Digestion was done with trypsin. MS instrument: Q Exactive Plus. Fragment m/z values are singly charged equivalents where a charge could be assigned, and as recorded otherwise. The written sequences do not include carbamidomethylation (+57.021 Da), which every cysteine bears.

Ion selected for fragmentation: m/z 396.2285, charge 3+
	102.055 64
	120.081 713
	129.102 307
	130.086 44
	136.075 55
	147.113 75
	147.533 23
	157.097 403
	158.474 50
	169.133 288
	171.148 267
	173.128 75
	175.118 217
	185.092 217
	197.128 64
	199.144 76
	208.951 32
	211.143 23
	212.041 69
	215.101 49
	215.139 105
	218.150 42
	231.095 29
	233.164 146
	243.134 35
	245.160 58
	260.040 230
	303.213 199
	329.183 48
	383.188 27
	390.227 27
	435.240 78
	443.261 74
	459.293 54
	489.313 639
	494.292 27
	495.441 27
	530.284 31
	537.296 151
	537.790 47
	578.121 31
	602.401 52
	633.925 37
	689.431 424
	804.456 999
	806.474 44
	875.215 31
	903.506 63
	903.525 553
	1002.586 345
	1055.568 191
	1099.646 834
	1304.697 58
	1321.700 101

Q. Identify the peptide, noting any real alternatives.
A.
1. SPVVDSISVKR, fairly confident, 90%

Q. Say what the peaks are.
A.
m/z 157.097: a2
m/z 169.133: int PV-CO
m/z 171.148: int VV-CO
m/z 175.118: y1
m/z 185.092: b2
m/z 197.128: int PV
m/z 199.144: int VV
m/z 215.101: int VD
m/z 245.160: y4 2+
m/z 303.213: y2
m/z 390.227: parent-H2O 3+
m/z 443.261: y8-H2O 2+
m/z 489.313: y4
m/z 602.401: y5
m/z 689.431: y6
m/z 804.456: y7
m/z 903.525: y8
m/z 1002.586: y9
m/z 1099.646: y10

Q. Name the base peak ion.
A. That's y7 at m/z 804.456, in other words the last 7 residues (DSISVKR), charge 1+.

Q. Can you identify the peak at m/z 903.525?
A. What appears at m/z 903.525 is y8, namely the last 8 residues (VDSISVKR), charge 1+.